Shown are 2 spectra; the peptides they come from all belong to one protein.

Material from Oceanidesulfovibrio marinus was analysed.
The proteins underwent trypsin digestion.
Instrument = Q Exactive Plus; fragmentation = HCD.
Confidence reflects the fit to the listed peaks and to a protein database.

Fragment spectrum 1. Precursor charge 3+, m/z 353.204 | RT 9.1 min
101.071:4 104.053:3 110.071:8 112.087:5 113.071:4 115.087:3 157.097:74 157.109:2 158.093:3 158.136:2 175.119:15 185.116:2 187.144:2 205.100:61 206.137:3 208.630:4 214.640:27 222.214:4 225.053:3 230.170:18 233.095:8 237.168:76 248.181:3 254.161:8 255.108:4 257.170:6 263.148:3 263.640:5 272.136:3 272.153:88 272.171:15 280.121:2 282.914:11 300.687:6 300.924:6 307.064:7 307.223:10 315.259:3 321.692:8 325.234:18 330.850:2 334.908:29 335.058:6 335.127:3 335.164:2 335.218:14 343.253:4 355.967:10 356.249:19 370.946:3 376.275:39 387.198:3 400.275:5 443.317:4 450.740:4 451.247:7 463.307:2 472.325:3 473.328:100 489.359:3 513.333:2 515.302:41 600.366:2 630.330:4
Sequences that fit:
1. [TMT6plex]-IGDDRPR - almost certain, 99%
Labelled peaks:
- 112.087: imm. R-17
- 157.109: y1-18
- 158.093: y1-17
- 175.119: y1
- 214.640: y3^2
- 230.170: intact tag
- 254.161: y2-18
- 263.148: y4-18^2
- 263.640: y4-17^2
- 272.153: y4^2
- 272.171: y2
- 315.259: a1
- 343.253: b1
- 400.275: b2
- 515.302: b3
- 630.330: b4

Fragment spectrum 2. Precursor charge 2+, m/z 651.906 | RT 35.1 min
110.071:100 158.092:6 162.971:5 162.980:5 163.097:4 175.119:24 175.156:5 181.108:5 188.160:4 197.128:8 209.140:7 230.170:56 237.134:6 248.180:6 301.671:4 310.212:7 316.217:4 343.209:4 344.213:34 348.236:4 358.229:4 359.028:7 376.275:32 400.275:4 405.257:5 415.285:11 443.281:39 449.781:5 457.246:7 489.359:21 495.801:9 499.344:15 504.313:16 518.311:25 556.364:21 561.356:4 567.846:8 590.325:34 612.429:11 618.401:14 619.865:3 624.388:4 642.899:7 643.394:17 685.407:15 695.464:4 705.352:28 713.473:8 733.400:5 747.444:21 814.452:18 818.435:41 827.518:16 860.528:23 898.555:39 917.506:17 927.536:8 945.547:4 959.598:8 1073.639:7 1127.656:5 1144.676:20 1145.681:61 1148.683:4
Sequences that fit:
1. [TMT6plex]-NVIEEIK[TMT6plex] - almost certain, 99%
Labelled peaks:
- 230.170: intact tag
- 316.217: a1
- 344.213: b1
- 376.275: y1
- 415.285: a2
- 443.281: b2
- 489.359: y2
- 556.364: b3
- 618.401: y3
- 642.899: prec-18^2
- 643.394: prec-17^2
- 685.407: b4
- 747.444: y4
- 814.452: b5
- 860.528: y5
- 927.536: b6
- 959.598: y6

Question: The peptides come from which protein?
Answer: Chemotaxis protein CheA (DQK91_17850, A0A6P1ZFE8).

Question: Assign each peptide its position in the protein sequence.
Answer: IGDDRPR (264-270), NVIEEIK (425-431).

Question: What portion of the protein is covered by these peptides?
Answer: Out of 707 residues, 14; that is 2%.